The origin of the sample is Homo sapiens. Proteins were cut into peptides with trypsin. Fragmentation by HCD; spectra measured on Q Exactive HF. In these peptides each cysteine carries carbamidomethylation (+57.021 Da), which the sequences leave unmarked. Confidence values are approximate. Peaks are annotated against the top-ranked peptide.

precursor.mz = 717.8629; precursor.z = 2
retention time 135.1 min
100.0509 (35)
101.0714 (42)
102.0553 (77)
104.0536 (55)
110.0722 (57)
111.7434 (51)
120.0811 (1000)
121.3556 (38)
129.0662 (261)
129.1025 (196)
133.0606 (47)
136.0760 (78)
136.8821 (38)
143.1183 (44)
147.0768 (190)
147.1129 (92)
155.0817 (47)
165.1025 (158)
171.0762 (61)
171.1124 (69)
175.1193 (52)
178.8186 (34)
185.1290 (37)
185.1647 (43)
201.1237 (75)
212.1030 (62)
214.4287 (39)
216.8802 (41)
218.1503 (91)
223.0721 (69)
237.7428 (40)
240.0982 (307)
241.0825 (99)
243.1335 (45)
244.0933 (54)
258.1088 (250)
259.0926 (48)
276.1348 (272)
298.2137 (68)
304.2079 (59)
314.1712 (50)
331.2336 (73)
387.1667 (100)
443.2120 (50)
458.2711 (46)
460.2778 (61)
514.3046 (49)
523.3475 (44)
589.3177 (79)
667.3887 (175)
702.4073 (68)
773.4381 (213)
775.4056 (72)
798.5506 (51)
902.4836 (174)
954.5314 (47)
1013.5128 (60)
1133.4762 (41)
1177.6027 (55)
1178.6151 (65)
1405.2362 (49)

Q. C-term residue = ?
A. K (lysine).

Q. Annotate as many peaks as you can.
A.
147.11,y1+ +K
218.15,y2+ +A
331.23,y3+ +L
460.28,y4+ +E
589.32,y5+ +E
702.41,y6+ +L
773.44,y7+ +A
902.48,y8+ +E
1177.60,y10+ +FQ
258.11,b2+ +EQ
129.10,y1-H2O+
201.12,y2-NH3+
1013.51,y9-NH3+
240.10,b2-H2O+
241.08,b2-NH3+
387.17,b3-H2O+
102.06,a1+
185.13,int AL
243.13,int LE
259.09,int EE
276.13,int QF
314.17,int EAL
443.21,int EALE
101.07,imm(Q)
120.08,imm(F)
1178.62,y10+ M+1

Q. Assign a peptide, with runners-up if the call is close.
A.
- EQFQEALEELAK | 0.99